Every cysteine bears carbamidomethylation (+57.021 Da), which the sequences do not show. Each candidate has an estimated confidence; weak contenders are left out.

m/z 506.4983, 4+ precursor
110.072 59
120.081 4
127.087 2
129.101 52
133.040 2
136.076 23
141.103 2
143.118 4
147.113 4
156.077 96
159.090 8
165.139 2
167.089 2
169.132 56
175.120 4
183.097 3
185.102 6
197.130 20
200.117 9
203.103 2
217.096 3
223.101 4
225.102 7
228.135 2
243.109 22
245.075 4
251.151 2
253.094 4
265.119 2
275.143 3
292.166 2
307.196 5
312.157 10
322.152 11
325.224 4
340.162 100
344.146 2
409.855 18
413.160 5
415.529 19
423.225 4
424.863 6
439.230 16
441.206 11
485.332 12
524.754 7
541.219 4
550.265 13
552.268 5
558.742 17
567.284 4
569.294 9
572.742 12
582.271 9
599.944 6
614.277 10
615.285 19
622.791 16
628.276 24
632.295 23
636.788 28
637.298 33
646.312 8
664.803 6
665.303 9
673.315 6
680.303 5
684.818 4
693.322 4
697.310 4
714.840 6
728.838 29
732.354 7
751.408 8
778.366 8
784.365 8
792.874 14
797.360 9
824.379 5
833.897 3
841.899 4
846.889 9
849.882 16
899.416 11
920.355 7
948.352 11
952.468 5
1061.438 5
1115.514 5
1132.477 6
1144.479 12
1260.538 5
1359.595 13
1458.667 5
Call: KPVDEYKDCHLAQVPSH, 99%
PTMs: only the fixed ones; Elemental formula: C88H135N25O28S; Calculated monoisotopic mass: 2021.9629 Da; Precursor mass error: +0.6 ppm; Share of listed intensity explained: 59%; Bond coverage: 14 of 16; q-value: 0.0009; Species: Homo sapiens
Explained peaks: 110.072 -> H immonium | 136.076 -> Y immonium | 156.077 -> y1 | 197.130 -> internal PV | 225.102 -> y2-18 | 228.135 -> internal QV | 243.109 -> y2 | 245.075 -> internal DE | 251.151 -> internal HL | 275.143 -> y5-18^2 | 292.166 -> internal YK | 312.157 -> internal PVD | 322.152 -> y3-18 | 325.224 -> b3 | 340.162 -> y3 | 344.146 -> internal VDE | 423.225 -> b4-17 | 424.863 -> b10^3 | 439.230 -> y4 | 524.754 -> y9^2 | 541.219 -> internal KDCH | 550.265 -> y5-17 | 552.268 -> b5-17 | 567.284 -> y5 | 569.294 -> b5 | 582.271 -> y10^2 | 599.944 -> y15^3 | 628.276 -> b10-17^2 | 632.295 -> y16^3 | 636.788 -> b10^2 | 637.298 -> y11-18^2 | 646.312 -> y11^2 | 684.818 -> b11-17^2 | 693.322 -> b11^2 | 728.838 -> b12^2 | 732.354 -> b6 | 751.408 -> y7 | 784.365 -> b13-17^2 | 792.874 -> b13^2 | 833.897 -> b14-17^2 | 849.882 -> y14^2 | 899.416 -> y15^2

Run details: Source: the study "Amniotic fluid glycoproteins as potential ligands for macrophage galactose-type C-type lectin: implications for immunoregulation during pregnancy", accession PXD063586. The sample comes from Homo sapiens. The protease used was trypsin. MS/MS acquired on Orbitrap Exploris 480.